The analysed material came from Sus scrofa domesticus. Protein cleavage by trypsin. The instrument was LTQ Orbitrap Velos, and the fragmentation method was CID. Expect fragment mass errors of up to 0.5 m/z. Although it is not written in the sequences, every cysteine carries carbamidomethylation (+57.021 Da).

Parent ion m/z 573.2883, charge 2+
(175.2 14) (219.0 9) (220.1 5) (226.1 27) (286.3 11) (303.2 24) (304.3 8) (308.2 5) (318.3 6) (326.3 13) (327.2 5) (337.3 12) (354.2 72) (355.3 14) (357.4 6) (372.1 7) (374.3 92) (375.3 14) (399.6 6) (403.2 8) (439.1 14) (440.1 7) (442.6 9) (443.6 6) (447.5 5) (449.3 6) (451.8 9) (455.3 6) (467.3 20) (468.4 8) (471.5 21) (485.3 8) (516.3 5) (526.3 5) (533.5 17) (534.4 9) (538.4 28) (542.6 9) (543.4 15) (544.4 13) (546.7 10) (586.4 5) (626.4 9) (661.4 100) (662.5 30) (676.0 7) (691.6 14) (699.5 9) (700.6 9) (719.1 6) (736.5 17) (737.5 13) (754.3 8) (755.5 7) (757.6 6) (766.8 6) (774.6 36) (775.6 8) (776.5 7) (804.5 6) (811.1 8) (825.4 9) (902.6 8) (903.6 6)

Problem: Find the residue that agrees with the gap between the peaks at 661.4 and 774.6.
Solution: The observed gap, 113.2, agrees with the residue mass of leucine or isoleucine (L/I), 113.1.

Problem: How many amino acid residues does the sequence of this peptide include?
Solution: Peptide length = 9 residues.

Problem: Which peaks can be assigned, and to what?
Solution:
175.2: y1
303.2: y2
374.3: y3
661.4: y5
774.6: y6
902.6: y7
451.8: y7++
372.1: b3
485.3: b4
586.4: b5
226.1: b2-H2O
354.2: b3-H2O
467.3: b4-H2O
754.3: b6-H2O
825.4: b7-H2O
355.3: b3-H2O isotope
375.3: y3 isotope
468.4: b4-H2O isotope
662.5: y5 isotope
775.6: y6 isotope
903.6: y7 isotope

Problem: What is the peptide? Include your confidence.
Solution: ENQLTWAQR (confidence 0.99)